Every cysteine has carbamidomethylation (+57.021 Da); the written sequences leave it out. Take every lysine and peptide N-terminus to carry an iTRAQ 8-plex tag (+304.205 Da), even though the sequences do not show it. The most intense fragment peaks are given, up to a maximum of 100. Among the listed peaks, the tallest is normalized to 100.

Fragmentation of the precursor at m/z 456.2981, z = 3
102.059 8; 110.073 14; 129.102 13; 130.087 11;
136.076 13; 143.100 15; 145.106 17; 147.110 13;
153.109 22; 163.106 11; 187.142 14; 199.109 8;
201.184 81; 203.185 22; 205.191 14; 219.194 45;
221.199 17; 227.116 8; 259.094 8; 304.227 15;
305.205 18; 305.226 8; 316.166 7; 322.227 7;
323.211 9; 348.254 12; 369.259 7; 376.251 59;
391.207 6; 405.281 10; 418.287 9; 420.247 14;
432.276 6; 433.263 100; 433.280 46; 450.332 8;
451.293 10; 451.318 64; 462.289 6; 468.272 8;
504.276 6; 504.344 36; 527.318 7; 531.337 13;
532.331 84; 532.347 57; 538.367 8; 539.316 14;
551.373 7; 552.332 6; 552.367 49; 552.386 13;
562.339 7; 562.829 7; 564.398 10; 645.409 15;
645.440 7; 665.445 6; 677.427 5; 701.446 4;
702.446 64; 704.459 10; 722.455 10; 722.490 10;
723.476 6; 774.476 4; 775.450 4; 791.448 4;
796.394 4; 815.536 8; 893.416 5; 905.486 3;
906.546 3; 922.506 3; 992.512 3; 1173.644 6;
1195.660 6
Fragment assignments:
y1 +K 451.318
y2 +T 552.367
y3 +L 665.445
y5^2+ +IG 418.287
b1 +A 376.251
b2 +G 433.263
b3 +V 532.347
b5 +IG 702.446
b6 +L 815.536
y4-H2O 704.459
a1 348.254
a2 405.281
a3 504.344
ID: AGVIGLTK
Conf.: 0.98
Runners-up: none found
Chemical formula: C48[13C]14H111N15[15N]2O16
Precursor mass error: -5.9 ppm
Intensity explained: 37%
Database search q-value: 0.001
Precursor neutral mass: 1365.872 Da
Residues the ladder does not order: I4-G5

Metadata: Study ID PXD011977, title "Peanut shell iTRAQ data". Organism: Arachis hypogaea. Experimental condition: run type: fraction series; material: shell; extract: high-pH reversed-phase peptide fraction; itraq channels: mixed treatment conditions. Proteins were subjected to digestion with trypsin. For these measurements the instrument was TripleTOF 5600.